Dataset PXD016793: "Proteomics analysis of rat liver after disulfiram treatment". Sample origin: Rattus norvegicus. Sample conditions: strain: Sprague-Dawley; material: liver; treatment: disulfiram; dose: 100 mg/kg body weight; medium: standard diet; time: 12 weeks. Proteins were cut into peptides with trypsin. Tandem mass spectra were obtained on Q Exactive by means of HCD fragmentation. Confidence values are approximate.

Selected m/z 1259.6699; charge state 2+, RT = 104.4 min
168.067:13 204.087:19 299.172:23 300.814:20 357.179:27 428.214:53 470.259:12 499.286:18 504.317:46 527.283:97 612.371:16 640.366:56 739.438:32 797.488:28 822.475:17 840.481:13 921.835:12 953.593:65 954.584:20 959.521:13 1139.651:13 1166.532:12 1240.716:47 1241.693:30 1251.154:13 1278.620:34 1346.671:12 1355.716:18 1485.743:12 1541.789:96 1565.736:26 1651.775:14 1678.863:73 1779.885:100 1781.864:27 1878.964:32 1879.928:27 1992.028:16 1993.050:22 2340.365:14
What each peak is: y4 (504.317) | y7 (797.488) | y8 (953.593) | y10 (1139.651) | y11 (1240.716) | y12 (1355.716) | y14 (1541.789) | y15 (1678.863) | y16 (1779.885) | y17 (1878.964) | y18 (1992.028) | b3 (299.172) | b4 (428.214) | b5 (527.283) | b6 (640.366) | b7 (739.438) | b8 (840.481) | b12 (1278.620) | b15 (1565.736) | b8-H2O (822.475) | b9-H2O (959.521) | a5 (499.286) | a6 (612.371) | p-NH3^2+ (1251.154) | int. QEVL (470.259)
Match: AVQEVLVTHGEDTADRPPVPIFK
Probability: 0.99
Calculated monoisotopic mass: 2517.3227 Da
Precursor mass error: +1.0 ppm
Bond coverage: 13 of 22
Measured neutral mass: 2517.325 Da